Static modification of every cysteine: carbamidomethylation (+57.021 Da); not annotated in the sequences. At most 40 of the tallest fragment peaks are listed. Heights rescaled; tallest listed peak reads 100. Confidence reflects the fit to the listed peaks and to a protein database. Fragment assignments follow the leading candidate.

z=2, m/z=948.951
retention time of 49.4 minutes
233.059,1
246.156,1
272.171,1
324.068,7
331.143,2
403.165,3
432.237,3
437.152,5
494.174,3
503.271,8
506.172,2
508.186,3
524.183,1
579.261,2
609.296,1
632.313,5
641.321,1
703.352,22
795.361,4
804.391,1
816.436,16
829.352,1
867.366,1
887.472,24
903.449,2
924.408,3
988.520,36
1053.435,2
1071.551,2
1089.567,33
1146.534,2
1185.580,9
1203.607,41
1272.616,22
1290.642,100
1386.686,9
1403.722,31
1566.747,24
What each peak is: y2 +AR = 246.156, y3 +W = 432.237, y4 +A = 503.271, y5 +E = 632.313, y6 +A = 703.352, y7 +I = 816.436, y8 +A = 887.472, y9 +T = 988.520, y10 +T = 1089.567, y11 +N = 1203.607, y12 +S = 1290.642, y13 +L = 1403.722, y14 +M[+31.9898] = 1566.747, b3 +AVC = 331.143, b4 +M[+31.9898] = 494.174, y10-18 = 1071.551, int. CM[+31.9898] = 324.068, int. CM[+31.9898]L = 437.152, int. CM[+31.9898]LS = 524.183
Putative IDs:
1) AVCM[+31.9898]LSNTTAIAEAWAR [highly likely]
Share of listed intensity explained: 84% | Measured neutral mass: 1895.887 Da | Residues the ladder does not order: A1-C3, A16-R17

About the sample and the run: The sample analysed here came from Bos taurus. Conditions of this sample: material: assembled microtubules from brain tubulin; treatment: assembly with GDP-tubulin. The proteins underwent trypsin digestion. The instrument used was Q Exactive HF.